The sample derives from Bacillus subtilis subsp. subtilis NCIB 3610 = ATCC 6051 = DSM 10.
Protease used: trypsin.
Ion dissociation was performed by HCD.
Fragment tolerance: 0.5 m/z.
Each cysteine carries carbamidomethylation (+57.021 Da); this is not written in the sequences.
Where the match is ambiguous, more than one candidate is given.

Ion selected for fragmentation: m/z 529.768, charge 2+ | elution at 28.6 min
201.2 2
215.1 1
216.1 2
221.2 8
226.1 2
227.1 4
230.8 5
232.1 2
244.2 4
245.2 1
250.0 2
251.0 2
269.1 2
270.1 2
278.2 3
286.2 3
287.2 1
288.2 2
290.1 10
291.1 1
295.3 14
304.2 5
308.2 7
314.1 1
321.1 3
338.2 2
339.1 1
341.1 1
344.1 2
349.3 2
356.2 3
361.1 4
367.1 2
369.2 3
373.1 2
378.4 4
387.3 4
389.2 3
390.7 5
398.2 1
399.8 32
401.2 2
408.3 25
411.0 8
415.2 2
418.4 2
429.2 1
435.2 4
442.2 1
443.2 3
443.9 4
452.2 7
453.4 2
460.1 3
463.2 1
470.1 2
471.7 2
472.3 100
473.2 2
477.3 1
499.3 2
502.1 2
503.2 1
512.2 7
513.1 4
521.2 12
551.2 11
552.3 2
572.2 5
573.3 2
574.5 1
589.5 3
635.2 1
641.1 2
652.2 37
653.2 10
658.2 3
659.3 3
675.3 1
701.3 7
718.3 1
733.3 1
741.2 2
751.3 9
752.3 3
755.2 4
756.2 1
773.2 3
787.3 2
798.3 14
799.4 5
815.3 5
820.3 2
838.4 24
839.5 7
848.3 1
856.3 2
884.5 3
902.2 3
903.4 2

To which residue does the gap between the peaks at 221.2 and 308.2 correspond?
The peaks are 87.0 apart, matching serine (S) with residue mass 87.0.

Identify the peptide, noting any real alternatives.
#1 GYSVTVNYR (firm)

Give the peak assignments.
338.2 = y2 | 452.2 = y3 | 551.2 = y4 | 652.2 = y5 | 751.3 = y6 | 838.4 = y7 | 221.2 = b2 | 308.2 = b3 | 884.5 = b8 | 321.1 = y2-NH3 | 435.2 = y3-NH3 | 290.1 = b3-H2O | 389.2 = b4-H2O | 453.4 = y3 M+1 | 552.3 = y4 M+1 | 653.2 = y5 M+1 | 752.3 = y6 M+1 | 839.5 = y7 M+1

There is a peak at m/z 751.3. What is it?
The ion y6 accounts for m/z 751.3: the last 6 residues (VTVNYR), charge 1+.

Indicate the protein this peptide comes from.
Putative oxidoreductase YtkK (ytkK, O34308), residues 25 to 33.

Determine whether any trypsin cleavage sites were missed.
Missed sites: 0.